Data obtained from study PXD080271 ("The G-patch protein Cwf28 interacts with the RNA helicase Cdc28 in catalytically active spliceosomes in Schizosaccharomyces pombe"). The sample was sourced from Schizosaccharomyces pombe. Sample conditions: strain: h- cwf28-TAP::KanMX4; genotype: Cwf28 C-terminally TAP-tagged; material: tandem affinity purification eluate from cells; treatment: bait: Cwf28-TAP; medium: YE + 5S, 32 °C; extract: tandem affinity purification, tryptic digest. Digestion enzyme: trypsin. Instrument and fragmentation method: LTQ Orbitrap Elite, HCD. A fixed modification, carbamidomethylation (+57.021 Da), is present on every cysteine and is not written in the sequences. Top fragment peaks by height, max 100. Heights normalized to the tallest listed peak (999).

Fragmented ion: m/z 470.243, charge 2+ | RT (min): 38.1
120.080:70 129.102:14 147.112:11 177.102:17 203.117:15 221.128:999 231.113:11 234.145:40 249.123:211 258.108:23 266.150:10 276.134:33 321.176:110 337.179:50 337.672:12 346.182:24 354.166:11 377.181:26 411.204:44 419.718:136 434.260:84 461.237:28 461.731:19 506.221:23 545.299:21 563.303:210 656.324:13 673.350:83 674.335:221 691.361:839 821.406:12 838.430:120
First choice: TFQELSSK
Match probability: 99%
Not ruled out: none found
Elemental formula: C41H66N10O15
Calculated mass: 938.4709 Da
Explained intensity: 98%
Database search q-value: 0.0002
Taxon: Schizosaccharomyces pombe
Precursor neutral mass: 938.471 Da
Order not shown by the fragments: none
Ion assignments: 120.08 is imm F, 129.10 is y1-H2O, 147.11 is y1, 221.13 is a2, 231.11 is b2-H2O, 234.15 is y2, 249.12 is b2, 258.11 is int(QE), 276.13 is int(FQ), 321.18 is y3, 337.18 is y6-H2O²⁺, 337.67 is y6-NH3²⁺, 346.18 is y6²⁺, 377.18 is b3, 411.20 is y7-NH3²⁺, 419.72 is y7²⁺, 434.26 is y4, 461.24 is prec-H2O²⁺, 461.73 is prec-NH3²⁺, 506.22 is b4, 563.30 is y5, 673.35 is y6-H2O, 674.34 is y6-NH3, 691.36 is y6, 821.41 is y7-NH3, 838.43 is y7